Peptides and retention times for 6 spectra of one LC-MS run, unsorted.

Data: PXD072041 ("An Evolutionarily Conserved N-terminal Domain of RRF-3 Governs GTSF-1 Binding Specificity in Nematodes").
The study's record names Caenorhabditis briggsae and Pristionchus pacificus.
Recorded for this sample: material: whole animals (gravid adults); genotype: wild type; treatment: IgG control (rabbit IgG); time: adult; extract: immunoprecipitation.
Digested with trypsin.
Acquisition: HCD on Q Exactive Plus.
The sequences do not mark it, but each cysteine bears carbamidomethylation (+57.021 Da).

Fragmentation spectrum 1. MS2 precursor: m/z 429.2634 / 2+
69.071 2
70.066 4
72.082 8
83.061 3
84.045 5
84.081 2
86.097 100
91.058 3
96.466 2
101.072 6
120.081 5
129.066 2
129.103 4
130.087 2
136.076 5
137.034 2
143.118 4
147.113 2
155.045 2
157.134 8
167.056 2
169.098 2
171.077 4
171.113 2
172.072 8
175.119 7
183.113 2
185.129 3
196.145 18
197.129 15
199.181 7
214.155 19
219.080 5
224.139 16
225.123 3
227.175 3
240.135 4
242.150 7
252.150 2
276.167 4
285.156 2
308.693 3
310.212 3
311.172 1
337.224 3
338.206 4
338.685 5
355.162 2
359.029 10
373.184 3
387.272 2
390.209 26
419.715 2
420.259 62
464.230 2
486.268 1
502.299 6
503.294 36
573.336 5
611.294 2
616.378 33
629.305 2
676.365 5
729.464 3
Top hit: QLIINTR
Confidence: very strong, 99%
Next best: none found
Fragment annotation:
69.071 2 ?
70.066 4 ?
72.082 8 ?
83.061 3 ?
84.045 5 immonium Q-NH3
84.081 2 ?
86.097 100 immonium L/I
91.058 3 ?
96.466 2 ?
101.072 6 a(1)
120.081 5 ?
129.066 2 ?
129.103 4 ?
130.087 2 ?
136.076 5 ?
137.034 2 ?
143.118 4 ?
147.113 2 ?
155.045 2 ?
157.134 8 ?
167.056 2 ?
169.098 2 ?
171.077 4 ?
171.113 2 ?
172.072 8 ?
175.119 7 y(1)
183.113 2 ?
185.129 3 ?
196.145 18 ?
197.129 15 ?
199.181 7 internal-LI-CO
214.155 19 a(2)
219.080 5 ?
224.139 16 b(2)-H2O
225.123 3 b(2)-NH3
227.175 3 internal-LI
240.135 4 ?
242.150 7 b(2)
252.150 2 y(4)^2
276.167 4 y(2)
285.156 2 ?
308.693 3 y(5)^2
310.212 3 ?
311.172 1 ?
337.224 3 b(3)-H2O
338.206 4 b(3)-NH3
338.685 5 ?
355.162 2 ?
359.029 10 ?
373.184 3 y(3)-NH3
387.272 2 ?
390.209 26 y(3)
419.715 2 ?
420.259 62 precursor-H2O^2
464.230 2 ?
486.268 1 y(4)-NH3
502.299 6 ?
503.294 36 y(4)
573.336 5 ?
611.294 2 ?
616.378 33 y(5)
629.305 2 ?
676.365 5 ?
729.464 3 y(6)
Eluted at 45.9 min

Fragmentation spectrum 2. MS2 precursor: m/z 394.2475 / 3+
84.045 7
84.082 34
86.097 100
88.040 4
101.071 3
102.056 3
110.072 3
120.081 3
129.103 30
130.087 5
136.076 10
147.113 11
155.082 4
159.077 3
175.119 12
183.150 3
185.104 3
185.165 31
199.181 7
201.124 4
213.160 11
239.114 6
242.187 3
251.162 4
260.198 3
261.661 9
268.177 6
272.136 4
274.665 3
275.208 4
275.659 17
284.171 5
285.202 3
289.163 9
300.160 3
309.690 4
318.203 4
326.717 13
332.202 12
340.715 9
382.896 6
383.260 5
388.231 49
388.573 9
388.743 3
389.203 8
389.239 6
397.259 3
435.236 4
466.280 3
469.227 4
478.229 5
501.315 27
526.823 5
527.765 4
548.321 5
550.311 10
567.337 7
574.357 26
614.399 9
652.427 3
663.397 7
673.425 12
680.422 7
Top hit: KRPGQLIVNR
Confidence: very strong, 99%
Next best: none found
Fragment annotation:
84.045 7 immonium Q-NH3
84.082 34 immonium K-NH3
86.097 100 immonium L/I
88.040 4 ?
101.071 3 immonium Q
102.056 3 ?
110.072 3 ?
120.081 3 ?
129.103 30 ?
130.087 5 ?
136.076 10 ?
147.113 11 ?
155.082 4 internal-PG
159.077 3 ?
175.119 12 y(1)
183.150 3 ?
185.104 3 ?
185.165 31 internal-IV-CO
199.181 7 ?
201.124 4 ?
213.160 11 internal-IV
239.114 6 ?
242.187 3 ?
251.162 4 y(4)^2
260.198 3 ?
261.661 9 ?
268.177 6 b(2)-NH3
272.136 4 y(2)-NH3
274.665 3 ?
275.208 4 ?
275.659 17 b(5)-NH3^2
284.171 5 b(5)^2
285.202 3 b(2)
289.163 9 y(2)
300.160 3 ?
309.690 4 ?
318.203 4 ?
326.717 13 ?
332.202 12 b(6)-NH3^2
340.715 9 b(6)^2
382.896 6 ?
383.260 5 ?
388.231 49 y(3)
388.573 9 precursor-NH3^3
388.743 3 b(7)-NH3^2
389.203 8 ?
389.239 6 ?
397.259 3 b(7)^2
435.236 4 ?
466.280 3 ?
469.227 4 ?
478.229 5 ?
501.315 27 y(4)
526.823 5 y(9)^2
527.765 4 ?
548.321 5 ?
550.311 10 b(5)-NH3
567.337 7 b(5)
574.357 26 ?
614.399 9 y(5)
652.427 3 a(6)
663.397 7 b(6)-NH3
673.425 12 ?
680.422 7 b(6)
Eluted at 24.3 min

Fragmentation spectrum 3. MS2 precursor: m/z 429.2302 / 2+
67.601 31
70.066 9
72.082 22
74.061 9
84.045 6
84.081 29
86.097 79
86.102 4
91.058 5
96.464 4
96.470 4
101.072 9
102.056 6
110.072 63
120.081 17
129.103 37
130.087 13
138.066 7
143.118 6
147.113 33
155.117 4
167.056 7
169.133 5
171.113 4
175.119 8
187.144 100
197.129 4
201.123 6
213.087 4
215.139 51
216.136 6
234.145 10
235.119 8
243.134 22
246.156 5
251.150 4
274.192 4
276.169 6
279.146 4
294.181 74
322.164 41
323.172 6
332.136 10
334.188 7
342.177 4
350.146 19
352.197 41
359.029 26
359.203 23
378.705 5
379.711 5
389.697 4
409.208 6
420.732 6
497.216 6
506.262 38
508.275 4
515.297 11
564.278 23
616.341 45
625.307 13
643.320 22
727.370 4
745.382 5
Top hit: TLHPDFK
Confidence: very strong, 99%
Next best: none found
Fragment annotation:
67.601 31 ?
70.066 9 immonium P
72.082 22 ?
74.061 9 a(1)
84.045 6 ?
84.081 29 immonium K-NH3
86.097 79 immonium L/I
86.102 4 ?
91.058 5 ?
96.464 4 ?
96.470 4 ?
101.072 9 ?
102.056 6 ?
110.072 63 immonium H
120.081 17 immonium F
129.103 37 y(1)-H2O
130.087 13 y(1)-NH3
138.066 7 ?
143.118 6 ?
147.113 33 y(1)
155.117 4 ?
167.056 7 ?
169.133 5 ?
171.113 4 ?
175.119 8 ?
187.144 100 a(2)
197.129 4 b(2)-H2O
201.123 6 ?
213.087 4 internal-PD
215.139 51 b(2)
216.136 6 ?
234.145 10 ?
235.119 8 internal-HP
243.134 22 ?
246.156 5 ?
251.150 4 internal-LH
274.192 4 ?
276.169 6 y(2)-H2O
279.146 4 ?
294.181 74 y(2)
322.164 41 y(5)^2
323.172 6 ?
332.136 10 ?
334.188 7 b(3)-H2O
342.177 4 ?
350.146 19 internal-HPD
352.197 41 b(3)
359.029 26 ?
359.203 23 ?
378.705 5 y(6)^2
379.711 5 ?
389.697 4 ?
409.208 6 y(3)
420.732 6 ?
497.216 6 internal-HPDF
506.262 38 y(4)
508.275 4 ?
515.297 11 ?
564.278 23 b(5)
616.341 45 ?
625.307 13 y(5)-H2O
643.320 22 y(5)
727.370 4 ?
745.382 5 ?
Eluted at 32.8 min

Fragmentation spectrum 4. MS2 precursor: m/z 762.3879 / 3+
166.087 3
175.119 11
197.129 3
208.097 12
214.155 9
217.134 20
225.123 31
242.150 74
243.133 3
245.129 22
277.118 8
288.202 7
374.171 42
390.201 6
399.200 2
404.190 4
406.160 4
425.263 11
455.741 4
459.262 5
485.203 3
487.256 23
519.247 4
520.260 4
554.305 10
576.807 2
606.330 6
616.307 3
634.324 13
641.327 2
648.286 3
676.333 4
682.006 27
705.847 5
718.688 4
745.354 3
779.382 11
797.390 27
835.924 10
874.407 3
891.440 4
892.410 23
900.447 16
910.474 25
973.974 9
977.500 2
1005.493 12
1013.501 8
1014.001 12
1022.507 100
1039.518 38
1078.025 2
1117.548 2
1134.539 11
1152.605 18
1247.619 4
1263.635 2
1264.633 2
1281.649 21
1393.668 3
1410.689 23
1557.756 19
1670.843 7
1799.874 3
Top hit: IQPFELFEEIELNEEHLR
Confidence: very strong, 99%
Next best: none found
Fragment annotation:
166.087 3 ?
175.119 11 y(1)
197.129 3 ?
208.097 12 ?
214.155 9 a(2)
217.134 20 internal-PF-CO
225.123 31 b(2)-NH3
242.150 74 b(2)
243.133 3 internal-EL
245.129 22 internal-PF
277.118 8 internal-FE
288.202 7 y(2)
374.171 42 internal-PFE
390.201 6 internal-FEL
399.200 2 y(6)^2
404.190 4 ?
406.160 4 internal-FEE
425.263 11 y(3)
455.741 4 y(7)^2
459.262 5 ?
485.203 3 ?
487.256 23 internal-PFEL
519.247 4 internal-ELFE
520.260 4 y(8)^2
554.305 10 y(4)
576.807 2 y(9)^2
606.330 6 ?
616.307 3 ?
634.324 13 internal-PFELF
641.327 2 y(10)^2
648.286 3 ?
676.333 4 ?
682.006 27 y(16)^3
705.847 5 y(11)^2
718.688 4 ?
745.354 3 ?
779.382 11 y(12)^2
797.390 27 y(6)
835.924 10 y(13)^2
874.407 3 ?
891.440 4 y(14)-H2O^2
892.410 23 ?
900.447 16 y(14)^2
910.474 25 y(7)
973.974 9 y(15)^2
977.500 2 ?
1005.493 12 ?
1013.501 8 y(16)-H2O^2
1014.001 12 y(16)-NH3^2
1022.507 100 y(16)^2
1039.518 38 y(8)
1078.025 2 y(17)-NH3^2
1117.548 2 ?
1134.539 11 ?
1152.605 18 y(9)
1247.619 4 ?
1263.635 2 y(10)-H2O
1264.633 2 y(10)-H2O M+1
1281.649 21 y(10)
1393.668 3 y(11)-NH3
1410.689 23 y(11)
1557.756 19 y(12)
1670.843 7 y(13)
1799.874 3 y(14)
Eluted at 93.4 min

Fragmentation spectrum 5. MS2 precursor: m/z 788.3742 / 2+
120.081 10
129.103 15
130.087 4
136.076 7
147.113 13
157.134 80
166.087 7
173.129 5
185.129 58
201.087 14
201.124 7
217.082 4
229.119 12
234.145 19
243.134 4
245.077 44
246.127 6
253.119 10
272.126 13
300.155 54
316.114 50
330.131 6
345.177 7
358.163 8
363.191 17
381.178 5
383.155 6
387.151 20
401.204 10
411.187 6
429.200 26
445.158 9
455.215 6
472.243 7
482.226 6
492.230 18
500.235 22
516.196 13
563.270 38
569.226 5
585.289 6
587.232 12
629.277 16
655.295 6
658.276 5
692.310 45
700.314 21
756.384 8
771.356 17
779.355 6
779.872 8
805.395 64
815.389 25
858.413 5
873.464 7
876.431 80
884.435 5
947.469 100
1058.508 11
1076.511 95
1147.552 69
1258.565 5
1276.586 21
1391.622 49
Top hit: ALDEAEAALEAEESK
Confidence: very strong, 99%
Next best: none found
Fragment annotation:
120.081 10 ?
129.103 15 y(1)-H2O
130.087 4 y(1)-NH3
136.076 7 ?
147.113 13 y(1)
157.134 80 a(2)
166.087 7 ?
173.129 5 ?
185.129 58 b(2)
201.087 14 internal-EA
201.124 7 internal-LD-CO
217.082 4 internal-ES
229.119 12 internal-LD
234.145 19 y(2)
243.134 4 internal-LE
245.077 44 internal-DE
246.127 6 ?
253.119 10 ?
272.126 13 internal-AEA
300.155 54 b(3)
316.114 50 internal-DEA
330.131 6 internal-EAE
345.177 7 y(3)-H2O
358.163 8 internal-LDE
363.191 17 y(3)
381.178 5 ?
383.155 6 ?
387.151 20 ?
401.204 10 a(4)
411.187 6 b(4)-H2O
429.200 26 b(4)
445.158 9 internal-DEAE
455.215 6 ?
472.243 7 a(5)
482.226 6 b(5)-H2O
492.230 18 y(4)
500.235 22 b(5)
516.196 13 ?
563.270 38 y(5)
569.226 5 ?
585.289 6 ?
587.232 12 ?
629.277 16 b(6)
655.295 6 ?
658.276 5 ?
692.310 45 y(6)
700.314 21 b(7)
756.384 8 ?
771.356 17 b(8)
779.355 6 ?
779.872 8 ?
805.395 64 y(7)
815.389 25 ?
858.413 5 y(8)-H2O
873.464 7 ?
876.431 80 y(8)
884.435 5 b(9)
947.469 100 y(9)
1058.508 11 y(10)-H2O
1076.511 95 y(10)
1147.552 69 y(11)
1258.565 5 y(12)-H2O
1276.586 21 y(12)
1391.622 49 y(13)
Eluted at 71.4 min

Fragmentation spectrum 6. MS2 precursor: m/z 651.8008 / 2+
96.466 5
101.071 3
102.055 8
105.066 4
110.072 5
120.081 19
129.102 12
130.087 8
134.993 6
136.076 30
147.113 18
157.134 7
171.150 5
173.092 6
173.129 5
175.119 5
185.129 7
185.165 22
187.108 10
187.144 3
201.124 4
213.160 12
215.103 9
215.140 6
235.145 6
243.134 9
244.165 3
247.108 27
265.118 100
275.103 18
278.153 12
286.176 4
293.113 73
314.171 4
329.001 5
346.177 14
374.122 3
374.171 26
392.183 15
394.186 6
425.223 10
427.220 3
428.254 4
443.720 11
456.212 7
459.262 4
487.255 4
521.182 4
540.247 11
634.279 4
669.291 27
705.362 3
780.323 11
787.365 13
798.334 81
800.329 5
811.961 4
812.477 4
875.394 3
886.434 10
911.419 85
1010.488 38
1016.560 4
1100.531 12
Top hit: EYVIEEDFMK
Confidence: very strong, 99%
Next best: none found
Fragment annotation:
96.466 5 ?
101.071 3 ?
102.055 8 a(1)
105.066 4 ?
110.072 5 ?
120.081 19 immonium F
129.102 12 y(1)-H2O
130.087 8 y(1)-NH3
134.993 6 ?
136.076 30 immonium Y
147.113 18 y(1)
157.134 7 ?
171.150 5 ?
173.092 6 ?
173.129 5 ?
175.119 5 ?
185.129 7 ?
185.165 22 internal-VI-CO
187.108 10 ?
187.144 3 ?
201.124 4 ?
213.160 12 internal-VI
215.103 9 ?
215.140 6 internal-IE-CO
235.145 6 ?
243.134 9 internal-IE
244.165 3 ?
247.108 27 ?
265.118 100 a(2)
275.103 18 b(2)-H2O
278.153 12 y(2)
286.176 4 ?
293.113 73 b(2)
314.171 4 ?
329.001 5 ?
346.177 14 ?
374.122 3 internal-EED
374.171 26 b(3)-H2O
392.183 15 b(3)
394.186 6 ?
425.223 10 y(3)
427.220 3 ?
428.254 4 ?
443.720 11 ?
456.212 7 y(7)^2
459.262 4 ?
487.255 4 b(4)-H2O
521.182 4 ?
540.247 11 y(4)
634.279 4 ?
669.291 27 y(5)
705.362 3 ?
780.323 11 y(6)-H2O
787.365 13 ?
798.334 81 y(6)
800.329 5 ?
811.961 4 ?
812.477 4 ?
875.394 3 ?
886.434 10 ?
911.419 85 y(7)
1010.488 38 y(8)
1016.560 4 ?
1100.531 12 ?
Eluted at 80.4 min